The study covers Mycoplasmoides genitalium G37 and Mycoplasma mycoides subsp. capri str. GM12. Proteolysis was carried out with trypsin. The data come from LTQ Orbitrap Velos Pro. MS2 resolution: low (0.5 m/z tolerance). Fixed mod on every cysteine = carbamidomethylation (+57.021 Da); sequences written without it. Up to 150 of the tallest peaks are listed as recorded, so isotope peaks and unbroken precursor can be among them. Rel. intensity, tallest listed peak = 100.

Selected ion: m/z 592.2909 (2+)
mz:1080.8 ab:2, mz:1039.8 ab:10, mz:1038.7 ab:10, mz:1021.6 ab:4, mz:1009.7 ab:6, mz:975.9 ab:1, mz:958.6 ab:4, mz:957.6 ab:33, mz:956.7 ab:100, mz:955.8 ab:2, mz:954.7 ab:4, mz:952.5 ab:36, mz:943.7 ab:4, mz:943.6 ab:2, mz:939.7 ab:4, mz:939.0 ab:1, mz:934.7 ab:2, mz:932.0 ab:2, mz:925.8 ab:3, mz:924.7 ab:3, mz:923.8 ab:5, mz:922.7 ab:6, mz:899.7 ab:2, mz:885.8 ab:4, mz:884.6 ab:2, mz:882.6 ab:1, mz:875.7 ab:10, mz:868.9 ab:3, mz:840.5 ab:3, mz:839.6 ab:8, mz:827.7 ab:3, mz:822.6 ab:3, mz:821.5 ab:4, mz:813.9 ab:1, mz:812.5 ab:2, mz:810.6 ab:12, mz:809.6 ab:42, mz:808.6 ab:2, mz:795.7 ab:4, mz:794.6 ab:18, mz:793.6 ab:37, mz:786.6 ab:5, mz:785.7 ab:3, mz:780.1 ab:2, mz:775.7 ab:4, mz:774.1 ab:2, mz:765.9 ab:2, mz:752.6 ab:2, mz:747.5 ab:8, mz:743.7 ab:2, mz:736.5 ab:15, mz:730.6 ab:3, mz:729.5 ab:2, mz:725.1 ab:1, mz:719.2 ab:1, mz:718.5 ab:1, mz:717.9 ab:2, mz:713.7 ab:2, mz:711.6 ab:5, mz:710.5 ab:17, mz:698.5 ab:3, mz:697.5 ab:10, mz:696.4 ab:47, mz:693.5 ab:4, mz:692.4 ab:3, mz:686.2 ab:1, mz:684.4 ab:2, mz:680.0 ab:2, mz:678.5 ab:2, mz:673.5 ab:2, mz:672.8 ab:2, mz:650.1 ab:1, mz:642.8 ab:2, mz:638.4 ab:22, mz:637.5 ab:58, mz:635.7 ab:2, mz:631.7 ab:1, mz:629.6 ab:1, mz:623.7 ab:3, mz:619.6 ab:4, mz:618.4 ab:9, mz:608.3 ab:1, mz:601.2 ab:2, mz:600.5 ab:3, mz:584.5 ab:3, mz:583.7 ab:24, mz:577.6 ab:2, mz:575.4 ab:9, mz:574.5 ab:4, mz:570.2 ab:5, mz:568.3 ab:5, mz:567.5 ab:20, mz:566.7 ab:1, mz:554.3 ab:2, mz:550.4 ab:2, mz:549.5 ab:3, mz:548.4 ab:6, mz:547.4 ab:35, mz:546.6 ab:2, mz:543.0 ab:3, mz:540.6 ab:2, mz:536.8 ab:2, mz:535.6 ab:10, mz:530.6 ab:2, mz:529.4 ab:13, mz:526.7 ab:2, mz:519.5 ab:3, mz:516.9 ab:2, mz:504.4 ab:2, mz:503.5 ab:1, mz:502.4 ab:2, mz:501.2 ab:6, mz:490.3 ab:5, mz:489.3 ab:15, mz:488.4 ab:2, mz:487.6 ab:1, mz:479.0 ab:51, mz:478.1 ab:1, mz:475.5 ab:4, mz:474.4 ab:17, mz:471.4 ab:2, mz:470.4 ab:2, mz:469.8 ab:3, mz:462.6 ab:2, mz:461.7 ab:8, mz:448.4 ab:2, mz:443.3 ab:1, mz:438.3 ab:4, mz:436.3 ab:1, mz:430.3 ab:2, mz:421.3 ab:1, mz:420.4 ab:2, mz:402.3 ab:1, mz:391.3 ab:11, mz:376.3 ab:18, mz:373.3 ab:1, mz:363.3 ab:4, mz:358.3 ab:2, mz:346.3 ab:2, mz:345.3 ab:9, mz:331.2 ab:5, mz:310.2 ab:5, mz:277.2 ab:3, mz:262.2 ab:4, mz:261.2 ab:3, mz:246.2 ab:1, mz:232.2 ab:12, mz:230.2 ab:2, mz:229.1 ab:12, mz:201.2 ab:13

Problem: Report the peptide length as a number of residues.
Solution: A total of 11 residues.

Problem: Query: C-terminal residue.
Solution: R (arginine).

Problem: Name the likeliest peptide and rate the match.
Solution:
- GGFEGVYEIGR (99%)

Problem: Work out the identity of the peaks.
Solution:
y(2) 232.2
b(3) 262.2
y(3) 345.3
a(4) 363.3
b(4) 391.3
y(4) 474.4
y(4) 13C 475.5
b(6)-H2O 529.4
y(9)++ 535.6
b(6) 547.4
b(6) 13C 548.4
p-H2O++ 583.7
y(5) 637.5
y(5) 13C 638.4
b(7)-H2O 692.4
b(7) 710.5
b(7) 13C 711.6
y(6) 736.5
y(7) 793.6
y(7) 13C 794.6
b(8)-H2O 821.5
b(8) 839.6
b(8) 13C 840.5
b(9) 952.5
b(10) 1009.7

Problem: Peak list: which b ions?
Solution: b3, b4, b6, b7, b8, b9 and b10.

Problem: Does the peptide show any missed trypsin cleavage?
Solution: There are none.

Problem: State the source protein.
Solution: Lysine--tRNA ligase (lysS, Q6MUG2, Mycoplasma mycoides), residues 245 to 255.

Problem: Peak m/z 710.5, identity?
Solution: At m/z 710.5 the ion is b(7), which denotes the first 7 residues (GGFEGVY), charge 1+.